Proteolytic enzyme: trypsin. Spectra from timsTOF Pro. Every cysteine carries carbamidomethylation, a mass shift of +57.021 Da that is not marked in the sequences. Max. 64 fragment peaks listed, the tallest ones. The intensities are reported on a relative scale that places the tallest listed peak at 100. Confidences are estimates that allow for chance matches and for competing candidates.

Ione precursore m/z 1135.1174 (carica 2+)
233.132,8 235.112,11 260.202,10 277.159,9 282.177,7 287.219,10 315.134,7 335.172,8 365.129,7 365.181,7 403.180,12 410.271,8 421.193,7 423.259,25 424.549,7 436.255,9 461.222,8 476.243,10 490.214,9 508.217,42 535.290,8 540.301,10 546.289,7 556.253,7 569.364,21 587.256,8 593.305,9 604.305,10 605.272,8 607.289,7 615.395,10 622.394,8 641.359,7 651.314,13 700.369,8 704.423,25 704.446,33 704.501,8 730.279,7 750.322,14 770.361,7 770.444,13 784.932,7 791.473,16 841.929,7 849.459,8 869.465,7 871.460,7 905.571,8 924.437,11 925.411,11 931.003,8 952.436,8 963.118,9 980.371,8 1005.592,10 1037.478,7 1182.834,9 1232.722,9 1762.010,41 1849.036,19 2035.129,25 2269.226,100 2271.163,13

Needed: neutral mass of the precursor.
From (m/z − 1.00728) × 2 we get 2268.220 Da.

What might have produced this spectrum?
FSWSPYGVLLNTISPAIYLK
Confidence: 99%
Alternative assignments: none

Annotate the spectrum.
260.202 y2 | 423.259 y3 | 704.423 y6 | 791.473 y7 | 1005.592 y9 | 1232.722 y11 | 1762.010 y16 | 1849.036 y17 | 2035.129 y18 | 235.112 b2 | 421.193 b3 | 508.217 b4 | 605.272 b5 | 924.437 b8 | 403.180 b3-H2O | 490.214 b4-H2O | 587.256 b5-H2O | 750.322 b6-H2O | 2269.226 precursor

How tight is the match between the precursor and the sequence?
Expected m/z 1135.1170; deviation +0.4 ppm.

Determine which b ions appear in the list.
b2, b3, b4, b5 and b8.